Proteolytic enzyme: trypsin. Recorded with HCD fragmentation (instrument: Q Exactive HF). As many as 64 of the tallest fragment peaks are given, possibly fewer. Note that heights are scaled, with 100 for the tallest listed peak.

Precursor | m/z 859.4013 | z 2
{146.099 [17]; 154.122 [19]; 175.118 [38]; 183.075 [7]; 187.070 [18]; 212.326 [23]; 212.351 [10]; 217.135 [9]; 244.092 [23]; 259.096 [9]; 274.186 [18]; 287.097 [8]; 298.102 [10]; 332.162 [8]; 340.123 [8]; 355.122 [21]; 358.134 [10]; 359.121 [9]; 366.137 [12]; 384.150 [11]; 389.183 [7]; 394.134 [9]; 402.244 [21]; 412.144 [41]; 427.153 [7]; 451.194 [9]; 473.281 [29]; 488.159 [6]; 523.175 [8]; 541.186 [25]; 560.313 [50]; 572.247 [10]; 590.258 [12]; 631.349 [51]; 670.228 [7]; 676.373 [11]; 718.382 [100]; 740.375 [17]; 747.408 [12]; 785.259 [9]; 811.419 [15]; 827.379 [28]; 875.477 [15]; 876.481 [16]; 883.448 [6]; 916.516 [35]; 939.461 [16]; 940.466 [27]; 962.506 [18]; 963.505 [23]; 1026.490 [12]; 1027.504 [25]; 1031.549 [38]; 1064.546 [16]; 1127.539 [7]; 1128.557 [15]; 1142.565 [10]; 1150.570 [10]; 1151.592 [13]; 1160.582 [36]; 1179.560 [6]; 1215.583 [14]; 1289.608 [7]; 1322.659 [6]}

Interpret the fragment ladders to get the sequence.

For the precursor at m/z 859.4013 in charge state 2+, the neutral mass is 1716.788 Da.

Stepping through the y ions from the C-terminus, beginning from water plus a proton (19.018):
y1 175.118: +156.100 = R
y2 274.186: +99.068 = V
y3 402.244: +128.058 = Q
y4 473.281: +71.037 = A
y5 560.313: +87.032 = S
y6 631.349: +71.036 = A
y7 718.382: +87.033 = S
y ion 916.516: +198.134 = possibly V + V
y ion 1031.549: +115.033 = D
y ion 1160.582: +129.033 = E
Step from the final y ion to the whole peptide (MH+): 557.21 = a gap of unknown composition

Result: [557.21 Da]ED[198.134 Da]SASAQVR, incomplete where a mass is shown.

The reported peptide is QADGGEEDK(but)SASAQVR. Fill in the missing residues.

The gap of 557.21 is QADGGE, calculated 557.208.
The gap of 198.134 is K(but), calculated 198.137.
Total: 1716.791 Da calculated, 1716.788 Da from the precursor.

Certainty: high
Annotation:
ion	m/z
y1	175.12
b2-NH3	183.08
int. AD	187.07
int. ADG	244.09
y2	274.19
b3-NH3	298.10
b4-NH3	355.12
y3	402.24
b5-NH3	412.14
y4	473.28
b6-NH3	541.19
y5	560.31
y6	631.35
b7-NH3	670.23
y7	718.38
b8-NH3	785.26
y8	916.52
y9	1031.55
y10-H2O	1142.57
y10	1160.58